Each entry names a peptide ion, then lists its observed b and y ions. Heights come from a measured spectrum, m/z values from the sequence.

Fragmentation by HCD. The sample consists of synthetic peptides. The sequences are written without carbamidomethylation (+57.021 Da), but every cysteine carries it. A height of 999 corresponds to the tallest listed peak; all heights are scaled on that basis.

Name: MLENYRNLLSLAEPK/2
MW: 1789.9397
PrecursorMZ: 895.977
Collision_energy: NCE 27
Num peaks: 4
147.113 62 y1
244.166 999 y2
1418.746 62 b12
1547.789 687 b13

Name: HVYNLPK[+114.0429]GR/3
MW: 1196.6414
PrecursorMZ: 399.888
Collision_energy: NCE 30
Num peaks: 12
175.119 40 y1
232.140 110 y2
237.135 300 b2
257.624 20 b4²⁺
286.169 320 y4²⁺
342.711 10 y5²⁺
400.198 140 b3
474.278 200 y3
514.241 519 b4
571.331 999 y4
627.325 90 b5
684.415 20 y5

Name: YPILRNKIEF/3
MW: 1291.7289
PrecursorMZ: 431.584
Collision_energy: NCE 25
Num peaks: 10
166.086 50 y1
261.123 20 b2
295.129 20 y2
443.269 10 b7²⁺
460.272 30 y7²⁺
499.811 10 b8²⁺
516.814 190 y8²⁺
564.332 30 b9²⁺
565.340 999 y9²⁺
919.536 20 y7

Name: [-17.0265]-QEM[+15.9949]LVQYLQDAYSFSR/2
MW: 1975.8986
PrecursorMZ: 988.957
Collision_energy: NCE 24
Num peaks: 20
175.119 70 y1
262.151 180 y2
388.117 729 b3
409.219 110 y3
496.251 410 y4
501.201 989 b4
600.270 969 b5
659.315 270 y5
728.328 160 b6
730.352 140 y6
845.379 340 y7
891.392 609 b7
973.437 450 y8
1004.476 190 b8
1086.521 509 y9
1247.561 50 b10
1249.585 599 y10
1318.598 50 b11
1377.643 999 y11
1476.712 150 y12

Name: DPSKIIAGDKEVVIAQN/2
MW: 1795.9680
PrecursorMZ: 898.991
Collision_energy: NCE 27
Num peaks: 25
133.061 136 y1
213.087 136 b2
261.119 636 y2
300.119 182 b3
332.156 545 y3
428.214 545 b4
445.241 318 y4
541.298 545 b5
544.309 136 y5
627.340 227 b12²⁺
654.382 545 b6
676.875 363 b13²⁺
725.419 500 b7
733.417 545 b14²⁺
768.935 500 b15²⁺
782.441 91 b8
792.951 91 y15²⁺
832.965 999 b16²⁺
897.468 182 b9
1025.563 91 b10
1072.563 227 y10
1143.600 227 y11
1253.674 272 b12
1352.742 454 b13
1465.826 272 b14

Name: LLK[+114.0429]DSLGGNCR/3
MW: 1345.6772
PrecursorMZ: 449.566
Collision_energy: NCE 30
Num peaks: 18
175.119 50 y1
225.100 20 y3²⁺
227.175 50 b2
253.611 30 y4²⁺
282.121 40 y5²⁺
335.150 60 y2
449.193 100 y3
469.313 20 b3
506.214 170 y4
560.762 70 y9²⁺
563.235 999 y5
584.340 10 b4
617.304 40 y10²⁺
671.372 60 b5
676.320 50 y6
763.352 70 y7
784.456 10 b6
878.378 70 y8

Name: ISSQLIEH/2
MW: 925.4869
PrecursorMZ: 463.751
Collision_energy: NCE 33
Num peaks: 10
156.077 999 y1
201.123 220 b2
285.119 539 y2
398.203 370 y3
416.214 260 b4
511.287 300 y4
529.298 100 b5
639.346 60 y5
726.378 300 y6
813.410 470 y7

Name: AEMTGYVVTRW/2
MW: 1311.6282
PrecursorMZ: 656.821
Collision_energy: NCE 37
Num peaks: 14
201.087 839 b2
205.097 210 y1
332.127 70 b3
361.198 80 y2
433.175 20 b4
462.246 210 y3
490.197 20 b5
561.314 470 y4
660.383 579 y5
823.446 320 y6
880.468 999 y7
981.515 879 y8
1112.556 380 y9
1241.598 10 y10

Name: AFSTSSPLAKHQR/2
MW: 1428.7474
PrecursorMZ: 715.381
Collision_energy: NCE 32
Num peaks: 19
175.119 110 y1
219.113 330 b2
303.178 90 y2
306.145 90 b3
425.256 360 y7²⁺
440.236 270 y3
468.772 150 y8²⁺
512.288 120 y9²⁺
562.812 150 y10²⁺
568.331 240 y4
606.328 330 y11²⁺
639.369 180 y5
679.862 80 y12²⁺
752.453 120 y6
849.505 999 y7
936.537 440 y8
1023.569 470 y9
1124.617 190 y10
1211.649 380 y11